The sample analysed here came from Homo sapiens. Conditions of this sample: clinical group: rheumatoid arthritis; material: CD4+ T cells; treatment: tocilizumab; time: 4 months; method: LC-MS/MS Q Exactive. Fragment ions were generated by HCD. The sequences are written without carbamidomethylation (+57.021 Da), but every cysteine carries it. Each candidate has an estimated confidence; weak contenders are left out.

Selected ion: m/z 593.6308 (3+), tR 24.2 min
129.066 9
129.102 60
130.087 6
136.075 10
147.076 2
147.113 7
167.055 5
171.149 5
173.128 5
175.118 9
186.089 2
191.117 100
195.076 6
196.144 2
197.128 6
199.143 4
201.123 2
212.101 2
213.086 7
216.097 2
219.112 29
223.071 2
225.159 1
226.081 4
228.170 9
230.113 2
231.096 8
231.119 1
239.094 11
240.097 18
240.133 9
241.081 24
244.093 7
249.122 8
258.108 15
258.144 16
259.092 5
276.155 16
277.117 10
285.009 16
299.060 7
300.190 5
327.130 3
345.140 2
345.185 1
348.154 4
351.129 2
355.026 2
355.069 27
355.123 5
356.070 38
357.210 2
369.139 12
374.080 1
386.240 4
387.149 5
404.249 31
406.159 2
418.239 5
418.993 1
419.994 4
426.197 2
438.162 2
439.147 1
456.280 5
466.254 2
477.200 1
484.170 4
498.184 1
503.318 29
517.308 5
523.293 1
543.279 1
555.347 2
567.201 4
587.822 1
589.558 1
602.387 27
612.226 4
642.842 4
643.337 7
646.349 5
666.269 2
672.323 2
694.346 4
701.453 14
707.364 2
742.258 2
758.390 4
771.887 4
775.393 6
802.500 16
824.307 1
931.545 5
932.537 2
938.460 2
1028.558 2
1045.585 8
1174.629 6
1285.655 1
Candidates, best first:
1. AFEEQENETVVVKEK, probability 99%
Elemental formula: C77H123N19O29
Error: -1.6 ppm
Observed mass: 1777.871 Da
Stretches of unproven order: A1-F2
Matched peaks: 147.113 = y1 | 276.155 = y2 | 404.249 = y3 | 503.318 = y4 | 602.387 = y5 | 701.453 = y6 | 802.500 = y7 | 931.545 = y8 | 1045.585 = y9 | 523.293 = y9^2+ | 1174.629 = y10 | 587.822 = y10^2+ | 219.112 = b2 | 348.154 = b3 | 477.200 = b4 | 129.102 = y1-H2O | 130.087 = y1-NH3 | 258.144 = y2-H2O | 386.240 = y3-H2O | 1028.558 = y9-NH3 | 1285.655 = y11-NH3 | 642.842 = y11-H2O^2+ | 643.337 = y11-NH3^2+ | 707.364 = y12-H2O^2+ | 771.887 = y13-H2O^2+ | 191.117 = a2 | 171.149 = VV-CO internal | 173.128 = TV-CO internal | 199.143 = VV internal | 201.123 = TV internal | 213.086 = ET-H2O internal | 216.097 = EN-CO internal | 226.081 = EN-H2O internal | 228.170 = VK internal | 230.113 = EQ-CO internal | 231.096 = ET internal | 240.097 = EQ-H2O internal | 241.081 = EE-H2O internal | 244.093 = EN internal | 249.122 = FE-CO internal | 258.108 = EQ internal | 259.092 = EE internal | 277.117 = FE internal | 300.190 = TVV internal | 327.130 = NET-H2O internal | 345.140 = NET internal | 357.210 = VKE internal | 369.139 = EEQ-H2O internal | 387.149 = EEQ internal | 406.159 = FEE internal | 456.280 = VVKE internal